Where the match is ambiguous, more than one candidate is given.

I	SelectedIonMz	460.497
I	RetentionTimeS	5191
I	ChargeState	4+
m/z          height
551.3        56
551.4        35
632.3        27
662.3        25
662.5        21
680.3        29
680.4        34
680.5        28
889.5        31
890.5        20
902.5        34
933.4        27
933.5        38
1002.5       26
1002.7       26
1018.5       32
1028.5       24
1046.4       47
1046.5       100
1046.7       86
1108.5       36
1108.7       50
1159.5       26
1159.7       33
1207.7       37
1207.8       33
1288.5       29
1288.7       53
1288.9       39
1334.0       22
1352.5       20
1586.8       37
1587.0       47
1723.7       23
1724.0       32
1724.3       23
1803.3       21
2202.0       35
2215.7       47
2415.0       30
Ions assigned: 551.3 [y(4)]; 680.4 [y(5)]; 1108.7 [y(9)]; 1207.7 [y(10)]; 1587.0 [y(13)]; 1724.0 [y(14)]; 632.3 [b(5)]; 933.5 [b(8)]; 1046.5 [b(9)]; 1159.7 [b(10)]; 1288.7 [b(11)]; 662.3 [y(5)-18]; 1028.5 [b(9)-18]
Proposed sequence: DHIEHVSDLLEYLKK
Match confidence: very strong
Modifications: none
Backbone bonds with an ion: 8 of 14
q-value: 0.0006
Protein: thioredoxin-dependent peroxiredoxin (TS59_0054, A0AAE2EJN1)

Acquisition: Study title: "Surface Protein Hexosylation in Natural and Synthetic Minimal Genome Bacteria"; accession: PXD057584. The study's record names Mycoplasmoides genitalium G37 and Mycoplasma mycoides subsp. capri str. GM12. The sample: strain: JCVI-Syn3A; material: membrane-enriched cell fraction; genotype: synthetic minimal genome; medium: SP4 medium with 3 mg/mL maltose; time: stationary phase; extract: trypsin/Lys-C digest, C18 cleanup. Cleaved with trypsin. The spectra were recorded on LTQ Orbitrap Velos Pro. Expect fragment mass errors of up to 0.5 m/z.